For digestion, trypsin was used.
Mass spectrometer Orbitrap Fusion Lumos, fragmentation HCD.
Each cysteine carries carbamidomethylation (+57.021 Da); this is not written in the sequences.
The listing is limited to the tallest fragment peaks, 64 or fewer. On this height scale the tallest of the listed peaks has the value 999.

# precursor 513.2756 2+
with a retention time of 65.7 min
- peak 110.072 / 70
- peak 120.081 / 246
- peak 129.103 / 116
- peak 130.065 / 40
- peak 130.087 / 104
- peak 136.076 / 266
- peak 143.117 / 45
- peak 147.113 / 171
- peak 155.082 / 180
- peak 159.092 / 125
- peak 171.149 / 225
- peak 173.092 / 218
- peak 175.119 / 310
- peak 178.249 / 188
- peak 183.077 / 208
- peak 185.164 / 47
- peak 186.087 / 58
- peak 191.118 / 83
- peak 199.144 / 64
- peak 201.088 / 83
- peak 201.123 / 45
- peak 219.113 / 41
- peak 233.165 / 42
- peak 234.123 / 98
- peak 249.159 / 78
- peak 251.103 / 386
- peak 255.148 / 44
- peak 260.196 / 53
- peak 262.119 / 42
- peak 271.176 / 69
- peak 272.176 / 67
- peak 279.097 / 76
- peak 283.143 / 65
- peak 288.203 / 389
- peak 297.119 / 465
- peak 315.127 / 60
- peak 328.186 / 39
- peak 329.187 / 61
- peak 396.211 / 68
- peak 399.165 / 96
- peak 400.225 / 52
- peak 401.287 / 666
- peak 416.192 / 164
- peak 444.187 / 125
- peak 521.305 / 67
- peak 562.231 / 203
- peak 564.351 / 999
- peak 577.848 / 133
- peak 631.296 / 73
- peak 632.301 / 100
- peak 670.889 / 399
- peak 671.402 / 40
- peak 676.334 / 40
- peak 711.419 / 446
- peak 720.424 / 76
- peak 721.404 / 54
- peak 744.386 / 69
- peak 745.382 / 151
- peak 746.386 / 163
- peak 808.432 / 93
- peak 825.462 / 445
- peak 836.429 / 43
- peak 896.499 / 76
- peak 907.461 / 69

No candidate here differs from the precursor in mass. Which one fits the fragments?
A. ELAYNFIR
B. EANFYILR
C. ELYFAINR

Candidate B: EANFYILR.

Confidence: 0.99
Fragment ions: 564.351 -> y4 | 401.287 -> y3 | 297.119 -> b3-H2O | 711.419 -> y5 | 825.462 -> y6 | 288.203 -> y2 | 175.119 -> y1 | 136.076 -> imm(Y) | 120.081 -> imm(F) | 173.092 -> a2 | 183.077 -> b2-H2O | 444.187 -> b4-H2O | 234.123 -> NF-CO internal | 808.432 -> y6-NH3 | 201.088 -> b2 | 896.499 -> y7 | 271.176 -> y2-NH3 | 315.127 -> b3 | 186.087 -> AN internal | 262.119 -> NF internal